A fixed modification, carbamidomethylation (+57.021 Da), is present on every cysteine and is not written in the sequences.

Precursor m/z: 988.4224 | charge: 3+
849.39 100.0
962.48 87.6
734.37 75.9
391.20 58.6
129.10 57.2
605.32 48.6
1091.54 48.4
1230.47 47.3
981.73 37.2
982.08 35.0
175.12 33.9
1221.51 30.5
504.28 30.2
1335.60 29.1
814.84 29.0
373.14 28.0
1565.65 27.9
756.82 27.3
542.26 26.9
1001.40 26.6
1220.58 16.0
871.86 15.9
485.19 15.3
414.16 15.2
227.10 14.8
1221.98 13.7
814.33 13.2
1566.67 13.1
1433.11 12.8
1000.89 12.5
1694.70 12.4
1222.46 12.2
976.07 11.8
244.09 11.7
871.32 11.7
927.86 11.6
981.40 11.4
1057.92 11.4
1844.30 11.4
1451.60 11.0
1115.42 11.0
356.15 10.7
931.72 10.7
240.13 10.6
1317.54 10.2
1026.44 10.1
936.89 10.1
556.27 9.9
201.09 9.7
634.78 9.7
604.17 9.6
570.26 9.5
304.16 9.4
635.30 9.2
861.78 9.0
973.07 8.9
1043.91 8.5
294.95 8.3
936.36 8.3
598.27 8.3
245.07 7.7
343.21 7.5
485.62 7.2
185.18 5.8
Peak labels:
175.12: y1 +R
304.16: y2 +E
391.20: y3 +S
504.28: y4 +L
605.32: y5 +T
734.37: y6 +E
849.39: y7 +D
962.48: y8 +L
1091.54: y9 +E
1220.58: y10 +E
1335.60: y11 +D
1565.65: y13 +DD
1694.70: y14 +E
244.09: b3 +GDA
373.14: b4 +E
1001.40: b17²⁺
1057.92: b18²⁺ +L
1230.47: b21²⁺ +DET
927.86: b16-H2O²⁺
1221.98: b21-NH3²⁺
201.09: internal-AE
227.10: internal-PE
356.15: internal-PEE
485.19: internal-PEEE
598.27: internal-PEEEL
Call: GDAEK[+42.0106]PEEELEEDDDEELDETLSER
Probability: 0.75
Not ruled out: [+42.0106]-GDAEKPEEELEEDDDEELDETLSER 0.10
Same sequence; the site is what is uncertain.
From protein: Mitochondrial import receptor subunit TOM22 homolog (TOMM22, Q9NS69) | Position in protein: 23-47 | Organism: Homo sapiens | Precursor neutral mass: 2962.245 Da

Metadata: The sample derives from Homo sapiens. The peptides result from digestion with trypsin. The technique used to fragment the peptides was HCD.